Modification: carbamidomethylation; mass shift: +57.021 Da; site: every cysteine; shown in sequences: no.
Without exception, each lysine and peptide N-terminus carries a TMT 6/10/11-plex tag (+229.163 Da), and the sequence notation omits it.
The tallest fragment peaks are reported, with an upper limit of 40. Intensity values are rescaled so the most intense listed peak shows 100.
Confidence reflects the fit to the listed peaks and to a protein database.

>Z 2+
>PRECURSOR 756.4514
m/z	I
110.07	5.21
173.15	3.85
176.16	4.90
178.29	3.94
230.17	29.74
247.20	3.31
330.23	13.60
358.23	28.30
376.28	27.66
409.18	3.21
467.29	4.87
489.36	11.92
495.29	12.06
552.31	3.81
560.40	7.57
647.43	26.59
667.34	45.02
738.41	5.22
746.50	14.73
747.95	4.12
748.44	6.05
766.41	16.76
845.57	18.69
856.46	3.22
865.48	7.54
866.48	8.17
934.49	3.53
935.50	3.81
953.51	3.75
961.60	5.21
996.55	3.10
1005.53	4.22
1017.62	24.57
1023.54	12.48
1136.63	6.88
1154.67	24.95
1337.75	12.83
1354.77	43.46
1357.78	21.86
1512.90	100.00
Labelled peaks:
ion	m/z
H immonium	110.07
intact tag	230.17
a1	330.23
b1	358.23
y1	376.28
int(HGDV)	409.18
a2	467.29
y2	489.36
b2	495.29
b3	552.31
y3	560.40
y4	647.43
b4	667.34
a5	738.41
y5	746.50
precursor-NH3(2+)	747.95
b5	766.41
y6	845.57
b6	865.48
b6 isotope	866.48
b7-H2O	934.49
b7-H2O isotope	935.50
b8-H2O	1005.53
y8	1017.62
b8	1023.54
b9	1136.63
y9	1154.67
Best match: QHGDVVSAIK
Conf.: 0.99
Other possibilities: none close
Mods: only the fixed ones; Elemental formula: C61[13C]8H116N16[15N]2O19; Calculated monoisotopic mass: 1510.8873 Da; Error: +0.6 ppm; Explained intensity: 64%; Bond coverage: 9 of 9; Order not shown by the fragments: none

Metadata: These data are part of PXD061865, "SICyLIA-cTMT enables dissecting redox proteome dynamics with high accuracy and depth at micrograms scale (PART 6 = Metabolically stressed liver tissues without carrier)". The sample comes from Mus musculus. This study develops SICyLIA-TMT, which labels reduced and reversibly oxidized cysteines with light and heavy iodoacetamide and multiplexes samples with TMT, to quantify cysteine oxidation and protein levels together. This part measures liver tissue from leptin-deficient obese ob/ob mice and lean wild-type mice without a carrier channel, with all samples mixed in one TMT set. Experimental condition: strain: C57BL/6J background; material: liver; tmt channels: wild type and ob/ob mouse livers. Protease: trypsin. Note that the instrument was Orbitrap Fusion Lumos. Note that fragments of known charge are reported as if singly charged.